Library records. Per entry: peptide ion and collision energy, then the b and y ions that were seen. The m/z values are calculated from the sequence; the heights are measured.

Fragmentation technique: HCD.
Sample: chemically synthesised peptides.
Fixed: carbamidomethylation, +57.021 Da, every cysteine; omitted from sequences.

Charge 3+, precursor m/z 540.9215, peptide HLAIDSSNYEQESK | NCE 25
- 147.113 110 [y1]
- 234.145 320 [y2]
- 246.127 20 [y4²⁺]
- 251.150 190 [b2]
- 275.653 70 [b5²⁺]
- 310.648 10 [y5²⁺]
- 319.169 70 [b6²⁺]
- 322.187 170 [b3]
- 362.685 20 [b7²⁺]
- 363.187 190 [y3]
- 392.180 260 [y6²⁺]
- 419.706 30 [b8²⁺]
- 435.271 470 [b4]
- 449.201 150 [y7²⁺]
- 491.246 589 [y4]
- 492.717 50 [y8²⁺]
- 501.238 140 [b9²⁺]
- 536.233 20 [y9²⁺]
- 550.298 769 [b5]
- 565.759 30 [b10²⁺]
- 620.289 999 [y5]
- 637.330 450 [b6]
- 685.807 30 [y12²⁺]
- 694.310 30 [b12²⁺]
- 724.362 270 [b7]
- 783.352 909 [y6]
- 838.405 619 [b8]
- 897.395 470 [y7]
- 984.427 80 [y8]
- 1001.469 80 [b9]
- 1071.459 30 [y9]
- 1130.511 30 [b10]

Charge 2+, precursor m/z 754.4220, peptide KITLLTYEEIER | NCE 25
- 175.119 150 [y1]
- 242.186 230 [b2]
- 304.162 40 [y2]
- 343.234 110 [b3]
- 417.246 80 [y3]
- 456.318 170 [b4]
- 546.288 90 [y4]
- 569.402 340 [b5]
- 670.450 130 [b6]
- 675.331 110 [y5]
- 833.513 50 [b7]
- 838.394 310 [y6]
- 939.442 869 [y7]
- 962.556 60 [b8]
- 1052.526 569 [y8]
- 1091.598 40 [b9]
- 1165.610 310 [y9]
- 1266.658 999 [y10]
- 1333.725 40 [b11]
- 1379.742 280 [y11]

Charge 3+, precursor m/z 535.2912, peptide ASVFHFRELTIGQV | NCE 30
- 118.086 549 [y1]
- 159.076 40 [b2]
- 246.145 30 [y2]
- 258.145 40 [b3]
- 303.166 20 [y3]
- 405.213 10 [b4]
- 487.746 90 [b8²⁺]
- 542.272 70 [b5]
- 544.288 300 [b9²⁺]
- 594.812 999 [b10²⁺]
- 651.354 240 [b11²⁺]
- 679.864 599 [b12²⁺]
- 743.894 200 [b13²⁺]
- 1087.568 40 [b9]
- 1188.616 110 [b10]
- 1358.722 60 [b12]

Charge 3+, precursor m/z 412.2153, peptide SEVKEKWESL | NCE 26
- 132.102 719 [y1]
- 217.082 999 [b2]
- 219.134 320 [y2]
- 316.150 70 [b3]
- 444.235 290 [b7²⁺]
- 460.248 230 [y7²⁺]
- 508.756 210 [b8²⁺]
- 509.782 679 [y8²⁺]
- 534.256 150 [y4]
- 552.272 699 [b9²⁺]
- 573.288 80 [b5]
- 574.303 150 [y9²⁺]
- 662.351 60 [y5]
- 701.383 120 [b6]
- 791.393 200 [y6]
- 887.462 490 [b7]
- 919.488 80 [y7]

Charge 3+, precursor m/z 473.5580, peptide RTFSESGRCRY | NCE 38
- 182.081 105 [y1]
- 258.156 210 [b2]
- 338.182 105 [y2]
- 399.687 999 [y6²⁺]
- 405.224 579 [b3]
- 461.230 158 [b8²⁺]
- 492.257 683 [b4]
- 498.213 421 [y3]
- 507.725 158 [y8²⁺]
- 541.246 210 [b9²⁺]
- 581.259 368 [y9²⁺]
- 621.299 683 [b5]
- 631.783 526 [y10²⁺]
- 765.353 53 [b7]